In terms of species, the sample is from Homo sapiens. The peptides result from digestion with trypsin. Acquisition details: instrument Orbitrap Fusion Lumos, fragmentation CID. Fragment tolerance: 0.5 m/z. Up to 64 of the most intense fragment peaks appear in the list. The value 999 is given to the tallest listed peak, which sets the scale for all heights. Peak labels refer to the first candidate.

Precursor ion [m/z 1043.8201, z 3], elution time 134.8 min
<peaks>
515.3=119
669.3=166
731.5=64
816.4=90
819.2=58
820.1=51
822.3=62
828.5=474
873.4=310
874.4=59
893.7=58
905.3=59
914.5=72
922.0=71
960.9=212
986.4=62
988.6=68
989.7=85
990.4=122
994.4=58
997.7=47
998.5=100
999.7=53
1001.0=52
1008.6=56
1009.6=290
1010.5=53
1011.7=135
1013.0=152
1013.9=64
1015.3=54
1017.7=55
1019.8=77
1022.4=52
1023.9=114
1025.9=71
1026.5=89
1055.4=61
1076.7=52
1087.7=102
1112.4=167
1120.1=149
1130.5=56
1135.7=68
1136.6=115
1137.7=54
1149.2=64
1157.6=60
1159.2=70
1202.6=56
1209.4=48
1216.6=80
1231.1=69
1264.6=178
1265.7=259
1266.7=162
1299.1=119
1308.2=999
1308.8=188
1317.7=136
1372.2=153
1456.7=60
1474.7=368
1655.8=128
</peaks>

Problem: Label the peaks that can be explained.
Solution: 816.4: y6; 873.4: y7; 986.4: y8; 1087.7: y9; 1216.6: y10; 1317.7: y11; 1655.8: y14; 828.5: y14^2+; 960.9: y17^2+; 1009.6: y18^2+; 1130.5: y21^2+; 1159.2: y22^2+; 1202.6: y23^2+; 1308.2: y26^2+; 1372.2: y27^2+; 515.3: b5; 1055.4: b12; 1474.7: b17; 1157.6: b25^2+; 1456.7: b17-H2O; 1013.0: b22-H2O^2+; 1120.1: b24-H2O^2+; 669.3: y5 or b7; 874.4: y7 isotope

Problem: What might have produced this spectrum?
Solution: GEAEQPGGSGGQGPPPAPQLTETLGFYESDR
Confidence: high
Other possibilities: none

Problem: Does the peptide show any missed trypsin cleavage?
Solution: None were missed.